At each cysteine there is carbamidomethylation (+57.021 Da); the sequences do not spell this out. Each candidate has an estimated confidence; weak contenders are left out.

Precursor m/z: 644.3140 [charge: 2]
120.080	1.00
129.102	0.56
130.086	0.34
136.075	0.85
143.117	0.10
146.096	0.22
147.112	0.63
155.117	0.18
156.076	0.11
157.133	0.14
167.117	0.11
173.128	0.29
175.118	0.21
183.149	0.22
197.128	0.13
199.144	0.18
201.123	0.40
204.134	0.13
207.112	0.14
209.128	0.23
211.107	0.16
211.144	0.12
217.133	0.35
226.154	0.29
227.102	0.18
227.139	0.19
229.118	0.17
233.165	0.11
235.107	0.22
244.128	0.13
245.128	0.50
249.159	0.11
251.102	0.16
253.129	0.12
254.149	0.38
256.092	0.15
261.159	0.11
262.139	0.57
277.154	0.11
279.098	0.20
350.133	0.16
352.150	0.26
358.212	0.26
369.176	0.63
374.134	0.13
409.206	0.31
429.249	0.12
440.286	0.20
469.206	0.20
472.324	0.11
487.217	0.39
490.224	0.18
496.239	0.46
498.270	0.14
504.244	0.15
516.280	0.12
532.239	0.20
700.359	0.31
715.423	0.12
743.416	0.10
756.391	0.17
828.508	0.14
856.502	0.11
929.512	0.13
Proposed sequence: [Delta:H(2)C(2)]-LNDYIFSFDK
Probability correct: 0.90
Other possibilities: n/a
Calculated monoisotopic mass: 1286.6183 Da; Error: -3.8 ppm; Explained intensity: 45%; Cleavages seen: 7 of 9; Source protein: Arginine--tRNA ligase, cytoplasmic (RARS1, P54136); Residues: 513-522; Observed mass: 1286.613 Da
Fragment assignments:
120.080	1.00 <imm. F>
129.102	0.56 <y1-18>
130.086	0.34 <y1-17>
136.075	0.85 <imm. Y>
143.117	0.10 <?>
146.096	0.22 <?>
147.112	0.63 <y1>
155.117	0.18 <?>
156.076	0.11 <?>
157.133	0.14 <?>
167.117	0.11 <?>
173.128	0.29 <?>
175.118	0.21 <?>
183.149	0.22 <?>
197.128	0.13 <?>
199.144	0.18 <?>
201.123	0.40 <?>
204.134	0.13 <?>
207.112	0.14 <?>
209.128	0.23 <?>
211.107	0.16 <?>
211.144	0.12 <?>
217.133	0.35 <?>
226.154	0.29 <a2>
227.102	0.18 <?>
227.139	0.19 <?>
229.118	0.17 <?>
233.165	0.11 <?>
235.107	0.22 <?>
244.128	0.13 <y2-18>
245.128	0.50 <?>
249.159	0.11 <?>
251.102	0.16 <?>
253.129	0.12 <?>
254.149	0.38 <b2>
256.092	0.15 <?>
261.159	0.11 <?>
262.139	0.57 <y2>
277.154	0.11 <?>
279.098	0.20 <?>
350.133	0.16 <internal SFD>
352.150	0.26 <b3-17>
358.212	0.26 <?>
369.176	0.63 <b3>
374.134	0.13 <?>
409.206	0.31 <y3>
429.249	0.12 <?>
440.286	0.20 <?>
469.206	0.20 <?>
472.324	0.11 <?>
487.217	0.39 <?>
490.224	0.18 <?>
496.239	0.46 <y4>
498.270	0.14 <?>
504.244	0.15 <a4>
516.280	0.12 <?>
532.239	0.20 <b4>
700.359	0.31 <?>
715.423	0.12 <?>
743.416	0.10 <?>
756.391	0.17 <y6>
828.508	0.14 <?>
856.502	0.11 <?>
929.512	0.13 <?>

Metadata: Sample species: Homo sapiens. The sample: strain: OCI-AML5; material: cells. The proteins were cleaved with trypsin. Measured on Q Exactive HF (HCD).